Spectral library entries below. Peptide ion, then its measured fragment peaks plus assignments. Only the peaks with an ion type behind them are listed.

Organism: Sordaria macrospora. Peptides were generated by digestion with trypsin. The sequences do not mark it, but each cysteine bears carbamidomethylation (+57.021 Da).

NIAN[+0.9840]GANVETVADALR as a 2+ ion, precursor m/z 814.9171
175.118 134 y1
183.113 107 int(TV-H2O)
200.139 999 a2
201.123 133 int(TV)
228.134 502 b2
229.117 83 int(VE)
244.093 55 int(AN[+0.9840]G)
282.144 52 b3-NH3
288.202 84 y2
299.171 152 b3
359.240 252 y3
474.267 78 y4
542.255 63 b6
545.303 208 y5
644.374 126 y6
745.419 330 y7
856.449 81 y8-H2O
874.462 816 y8
973.525 382 y9
1087.570 599 y10
1158.606 189 y11
1215.631 576 y12
1330.659 569 y13
1383.690 60 y14-H2O
1384.670 54 y14-NH3
1401.698 698 y14
Estimated confidence: firm

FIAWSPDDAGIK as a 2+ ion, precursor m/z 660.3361
120.081 421 imm F
129.102 97 y1-H2O
130.086 34 y1-NH3
147.113 67 y1
159.091 315 imm W
233.164 999 a2
258.124 105 int(AW)
261.160 486 b2
317.219 54 y3
328.113 34 int(PDD)
332.196 181 b3
388.254 169 y4
503.281 111 y5
618.309 42 y6
715.361 534 y7
802.391 619 y8
988.474 359 y9
1059.510 615 y10
Estimated confidence: firm